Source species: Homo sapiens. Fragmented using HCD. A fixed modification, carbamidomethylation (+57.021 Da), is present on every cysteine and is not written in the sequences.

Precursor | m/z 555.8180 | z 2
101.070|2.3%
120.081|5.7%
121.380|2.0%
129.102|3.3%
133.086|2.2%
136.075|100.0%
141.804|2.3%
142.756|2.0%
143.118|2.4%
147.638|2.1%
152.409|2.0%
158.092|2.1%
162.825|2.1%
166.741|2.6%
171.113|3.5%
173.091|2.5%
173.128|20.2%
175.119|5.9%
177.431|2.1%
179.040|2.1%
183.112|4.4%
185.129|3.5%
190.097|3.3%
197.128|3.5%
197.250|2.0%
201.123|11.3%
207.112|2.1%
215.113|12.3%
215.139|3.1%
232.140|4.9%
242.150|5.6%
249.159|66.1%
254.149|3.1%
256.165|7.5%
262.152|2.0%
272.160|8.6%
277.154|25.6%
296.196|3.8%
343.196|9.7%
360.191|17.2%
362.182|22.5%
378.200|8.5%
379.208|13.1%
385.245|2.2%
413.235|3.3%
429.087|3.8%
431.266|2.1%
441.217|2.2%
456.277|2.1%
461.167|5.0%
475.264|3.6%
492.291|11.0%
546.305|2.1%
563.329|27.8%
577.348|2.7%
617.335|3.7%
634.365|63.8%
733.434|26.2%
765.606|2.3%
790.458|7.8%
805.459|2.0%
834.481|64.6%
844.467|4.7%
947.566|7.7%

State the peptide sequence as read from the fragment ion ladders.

Neutral precursor mass: 1109.621 Da, from m/z 555.8180 at charge 2+.

For the y series, read from the C-terminus and start from water plus a proton (19.018):
y2 232.140: +213.122 = a gap that could be G + R, or N + V
y3 379.208: +147.068 = F
y4 492.291: +113.083 = L/I
y5 563.329: +71.038 = A
y6 634.365: +71.036 = A
y7 733.434: +99.069 = V
y8 834.481: +101.047 = T
y9 947.566: +113.085 = L/I
Whole peptide (MH+) minus the last y ion: 163.06 = Y

b fragments, read from the N-terminus, starting with one proton (1.007):
b2 277.154: +276.147 = a gap that could be L/I + Y
b3 378.200: +101.046 = T

What the steps support is YLTVAALF{213.122}; they leave the rest open. Leu and Ile weigh the same, so both are written L.

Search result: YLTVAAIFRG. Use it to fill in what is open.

RG accounts for the 213.122 gap (calc. 213.123).
Its calculated mass is 1109.623 Da, and the precursor gives 1109.621.

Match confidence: 99%
Peak annotations:
120.081	immonium F
136.075	immonium Y
143.118	int(VA-CO)
171.113	int(VA)
173.128	int(TV-CO)
183.112	int(TV-H2O)
185.129	int(AI)
197.128	int(LT-H2O)
201.123	int(TV)
215.113	y2-NH3
215.139	int(LT)
232.140	y2
242.150	int(VAA)
249.159	a2
254.149	int(TVA-H2O)
256.165	int(AAI)
272.160	int(TVA)
277.154	b2
343.196	int(TVAA)
360.191	b3-H2O
362.182	y3-NH3
378.200	b3
379.208	y3
385.245	int(LTVA)
475.264	y4-NH3
492.291	y4
546.305	y5-NH3
563.329	y5
617.335	y6-NH3
634.365	y6
733.434	y7
834.481	y8
947.566	y9